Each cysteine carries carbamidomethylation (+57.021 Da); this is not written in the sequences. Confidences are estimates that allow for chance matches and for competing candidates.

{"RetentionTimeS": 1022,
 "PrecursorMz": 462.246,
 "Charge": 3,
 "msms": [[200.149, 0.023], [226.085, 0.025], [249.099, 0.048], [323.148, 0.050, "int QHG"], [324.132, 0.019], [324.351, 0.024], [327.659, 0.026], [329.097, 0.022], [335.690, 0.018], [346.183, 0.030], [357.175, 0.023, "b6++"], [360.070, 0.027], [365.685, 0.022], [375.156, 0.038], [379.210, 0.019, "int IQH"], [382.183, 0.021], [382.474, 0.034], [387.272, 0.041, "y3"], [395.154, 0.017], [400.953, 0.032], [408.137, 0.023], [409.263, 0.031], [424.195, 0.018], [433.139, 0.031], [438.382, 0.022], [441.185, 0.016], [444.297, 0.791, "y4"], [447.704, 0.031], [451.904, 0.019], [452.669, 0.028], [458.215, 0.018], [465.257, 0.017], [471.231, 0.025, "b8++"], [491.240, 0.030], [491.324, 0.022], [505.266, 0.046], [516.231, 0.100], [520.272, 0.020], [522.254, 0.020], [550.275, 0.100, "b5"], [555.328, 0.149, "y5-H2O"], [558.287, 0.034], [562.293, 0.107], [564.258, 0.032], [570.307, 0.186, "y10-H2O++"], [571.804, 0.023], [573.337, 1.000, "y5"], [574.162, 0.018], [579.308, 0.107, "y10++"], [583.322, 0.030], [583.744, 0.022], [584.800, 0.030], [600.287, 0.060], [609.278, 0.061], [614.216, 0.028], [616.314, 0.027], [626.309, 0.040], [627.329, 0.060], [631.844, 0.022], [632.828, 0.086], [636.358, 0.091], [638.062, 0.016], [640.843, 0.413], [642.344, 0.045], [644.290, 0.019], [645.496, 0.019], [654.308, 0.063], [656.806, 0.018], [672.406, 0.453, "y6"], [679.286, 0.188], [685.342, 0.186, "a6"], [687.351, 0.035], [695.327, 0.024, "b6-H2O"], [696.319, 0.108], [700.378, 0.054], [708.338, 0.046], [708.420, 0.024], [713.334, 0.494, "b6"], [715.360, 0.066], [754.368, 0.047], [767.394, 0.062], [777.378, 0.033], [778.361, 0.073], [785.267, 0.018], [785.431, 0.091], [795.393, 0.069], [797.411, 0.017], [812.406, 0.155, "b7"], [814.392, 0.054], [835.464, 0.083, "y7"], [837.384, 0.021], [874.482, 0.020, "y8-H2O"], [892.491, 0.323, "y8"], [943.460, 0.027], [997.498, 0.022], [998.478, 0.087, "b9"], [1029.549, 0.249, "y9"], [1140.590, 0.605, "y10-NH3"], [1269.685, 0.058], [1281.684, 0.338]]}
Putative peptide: NIQHGYVEGLVR
Conf.: 90%
Mods: none
Chemical formula: C61H97N19O18
Matched intensity: 58%
Cleavages seen: 8 of 11
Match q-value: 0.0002
Peptide ends: one end was not made by the enzyme

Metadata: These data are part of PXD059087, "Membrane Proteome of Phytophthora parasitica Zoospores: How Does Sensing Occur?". Taxonomy: Phytophthora nicotianae. Sample details: material: zoospore flagella membrane fraction; time: zoospore stage; medium: V8 liquid medium, then 2% water agar for 7 days, zoospores released in water; extract: membrane-enriched (Mem-PER), SDS-PAGE gel band in-gel tryptic digest. Enzymatic digestion was performed using trypsin. Measurements were performed with timsTOF Pro as the instrument.